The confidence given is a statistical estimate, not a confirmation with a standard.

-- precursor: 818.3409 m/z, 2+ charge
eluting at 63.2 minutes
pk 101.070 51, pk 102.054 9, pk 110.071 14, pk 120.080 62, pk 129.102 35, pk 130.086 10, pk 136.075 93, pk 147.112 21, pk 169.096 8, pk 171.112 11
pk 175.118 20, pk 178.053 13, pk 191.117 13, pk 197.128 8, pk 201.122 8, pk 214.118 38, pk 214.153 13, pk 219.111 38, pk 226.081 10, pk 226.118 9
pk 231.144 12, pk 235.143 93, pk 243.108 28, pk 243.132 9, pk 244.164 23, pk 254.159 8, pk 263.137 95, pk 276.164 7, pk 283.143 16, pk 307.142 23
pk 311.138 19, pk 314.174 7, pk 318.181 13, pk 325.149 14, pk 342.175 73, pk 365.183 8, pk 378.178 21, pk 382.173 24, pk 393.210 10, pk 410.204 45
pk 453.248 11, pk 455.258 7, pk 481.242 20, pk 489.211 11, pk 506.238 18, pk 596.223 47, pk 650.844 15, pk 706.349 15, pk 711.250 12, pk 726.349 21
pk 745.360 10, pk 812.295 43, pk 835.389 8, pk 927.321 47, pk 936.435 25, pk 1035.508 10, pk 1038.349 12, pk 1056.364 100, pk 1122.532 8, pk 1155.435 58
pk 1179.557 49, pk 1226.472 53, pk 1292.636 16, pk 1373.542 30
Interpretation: VYFAVEDTDC[Carbamidomethyl]C[Carbamidomethyl]TR
Confidence: 99%
PTMs: carbamidomethylation on C10 and carbamidomethylation on C11; Formula: C68H102N18O25S2; Explained intensity: 59%; Bonds covered: 10 of 12; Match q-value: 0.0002; Precursor neutral mass: 1634.667 Da; Residues the ladder does not order: V1-Y2
Explained peaks: 175.118: y1 +R, 276.164: y2 +T, 596.223: y4 +C[Carbamidomethyl]C[Carbamidomethyl], 711.250: y5 +D, 812.295: y6 +T, 927.321: y7 +D, 1056.364: y8 +E, 1155.435: y9 +V, 1226.472: y10 +A, 1373.542: y11 +F, 263.137: b2 +VY, 410.204: b3 +F, 481.242: b4 +A, 1038.349: y8-18, 235.143: a2, 453.248: a4, 171.112: int(AV), 191.117: int(FA-28), 219.111: int(FA), 283.143: int(YF-28), 311.138: int(YF), 318.181: int(FAV), 382.173: int(YFA), 102.054: immonium E, 120.080: immonium F, 136.075: immonium Y
Likely co-fragmented peptide: VNQIGSVTESLQAC[Carbamidomethyl]K, charge 2, m/z 817.41; its peaks: 147.112: y1, 214.118: b2, 307.142: y2, 342.175: b3, 378.178: y3, 455.258: b4, 506.238: y4, 706.349: y6, 835.389: y7, 936.435: y8, 1035.508: y9, 1122.532: y10, 1179.557: y11, 1292.636: y12

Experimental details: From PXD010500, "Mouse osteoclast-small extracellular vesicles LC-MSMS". The material is from Mus musculus. The sample: strain: RAW264.7; material: small extracellular vesicles from maturing osteoclasts; treatment: RANKL 100 ng/mL and M-CSF 10 ng/mL; medium: alpha-MEM with 10% FBS; extract: 100,000 g pellet, tryptic digest. The proteins had been digested by trypsin. These spectra were measured on Q Exactive.